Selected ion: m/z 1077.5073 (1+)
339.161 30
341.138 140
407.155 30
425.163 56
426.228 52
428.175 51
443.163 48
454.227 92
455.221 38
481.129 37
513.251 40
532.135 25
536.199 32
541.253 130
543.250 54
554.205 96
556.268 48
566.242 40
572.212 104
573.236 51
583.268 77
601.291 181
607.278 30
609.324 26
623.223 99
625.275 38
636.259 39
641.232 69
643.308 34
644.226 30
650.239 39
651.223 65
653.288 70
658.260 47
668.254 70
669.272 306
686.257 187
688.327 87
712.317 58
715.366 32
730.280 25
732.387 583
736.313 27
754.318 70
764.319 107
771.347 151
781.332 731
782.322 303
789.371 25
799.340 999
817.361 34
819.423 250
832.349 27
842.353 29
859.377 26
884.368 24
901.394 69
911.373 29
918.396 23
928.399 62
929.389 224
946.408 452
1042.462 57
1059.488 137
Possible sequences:
#1 EESPENLFL	99%
Modifications: none
Bond coverage: 6 of 8
Observed mass: 1076.500 Da
Order taken from the database: P4-E5
What each peak is: 732.387 (y6); 819.423 (y7); 572.212 (b5); 686.257 (b6); 799.340 (b7); 946.408 (b8); 715.366 (y6-17); 425.163 (b4-18); 554.205 (b5-18); 781.332 (b7-18); 928.399 (b8-18); 929.389 (b8-17); 658.260 (a6); 771.347 (a7); 1059.488 (parent-18); 341.138 (int. PEN); 428.175 (int. SPEN); 454.227 (int. PENL); 601.291 (int. PENLF); 782.322 (b7-18 iso1)

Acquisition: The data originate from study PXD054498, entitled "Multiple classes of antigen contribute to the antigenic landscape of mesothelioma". Biological source: Homo sapiens. Sample conditions: material: pleural effusion cells; clinical group: epithelioid malignant pleural mesothelioma; extract: HLA class I peptides (W6/32 immunoprecipitation). Sample preparation did not include digestion with a protease. Instrument of acquisition: Bruker Daltonics timsTOF series.